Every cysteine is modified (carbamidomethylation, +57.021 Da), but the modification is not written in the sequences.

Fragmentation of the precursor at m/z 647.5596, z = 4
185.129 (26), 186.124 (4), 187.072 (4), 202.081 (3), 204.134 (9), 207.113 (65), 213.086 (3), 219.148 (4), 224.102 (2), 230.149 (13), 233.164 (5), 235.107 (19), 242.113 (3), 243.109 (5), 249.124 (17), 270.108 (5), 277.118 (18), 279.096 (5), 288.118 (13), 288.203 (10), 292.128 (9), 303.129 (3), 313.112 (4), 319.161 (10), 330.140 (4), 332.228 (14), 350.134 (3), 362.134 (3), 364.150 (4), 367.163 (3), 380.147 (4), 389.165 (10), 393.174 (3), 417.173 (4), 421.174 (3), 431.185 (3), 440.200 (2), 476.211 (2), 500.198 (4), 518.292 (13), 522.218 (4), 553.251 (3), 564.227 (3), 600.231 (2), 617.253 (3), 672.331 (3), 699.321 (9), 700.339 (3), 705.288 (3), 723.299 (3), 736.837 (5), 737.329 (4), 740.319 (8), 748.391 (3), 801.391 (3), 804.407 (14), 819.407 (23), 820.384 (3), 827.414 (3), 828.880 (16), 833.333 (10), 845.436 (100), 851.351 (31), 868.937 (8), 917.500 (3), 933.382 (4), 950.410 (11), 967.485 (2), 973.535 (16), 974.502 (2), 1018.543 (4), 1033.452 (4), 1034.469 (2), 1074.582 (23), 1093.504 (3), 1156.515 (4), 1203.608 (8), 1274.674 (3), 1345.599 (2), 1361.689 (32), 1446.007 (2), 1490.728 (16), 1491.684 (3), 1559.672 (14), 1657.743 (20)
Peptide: AYGETSNQVFESAETKPTEGEGKK
Conf.: 0.98
Mass error: +0.3 ppm
Matched intensity: 69%
Cleavages seen: 17 of 23
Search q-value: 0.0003
Protein: ATP synthase subunit gamma (BJF96_g4716, A0A2J8DV25)
Protein positions: 73-96
Organism: Verticillium dahliae
Precursor neutral mass: 2586.209 Da
Residues whose order the peaks leave open: A1-Y2, S6-N7, T18-E19, G20-E21, G22-K24
Identified fragments: int. GK (186.124), int. GE (187.072), int. SN (202.081), a2 (207.113), int. TK (230.149), b2 (235.107), int. NQ (243.109), int. FE-CO (249.124), int. GET-H2O (270.108), int. FE (277.118), int. GET (288.118), b3 (292.128), int. TSN (303.129), int. SNQ (330.140), y3 (332.228), int. YGE (350.134), int. FES (364.150), int. SAET (389.165), a4 (393.174), b4 (421.174), int. TSNQ (431.185), y5 (518.292), b5 (522.218), y13-H2O²⁺ (672.331), b7-H2O (705.288), b7 (723.299), y7 (748.391), y15²⁺ (819.407), y8-H2O (827.414), b8-H2O (833.333), y8 (845.436), b8 (851.351), y16²⁺ (868.937), b9-NH3 (933.382), b9 (950.410), y9 (973.535), y10 (1074.582), y11 (1203.608), y12 (1274.674), y13 (1361.689), y14 (1490.728)

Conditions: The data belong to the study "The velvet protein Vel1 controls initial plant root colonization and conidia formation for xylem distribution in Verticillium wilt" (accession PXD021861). Sampled organism(s): Verticillium dahliae JR2. Conditions of this sample: strain: JR2; material: mycelium; medium: potato dextrose medium; time: 72 h growth; extract: GFP-Trap affinity pull-down. Digestion was done with trypsin. Analysis was carried out on Q Exactive HF. Fragments with a clear isotope pattern were recalculated as singly charged ions.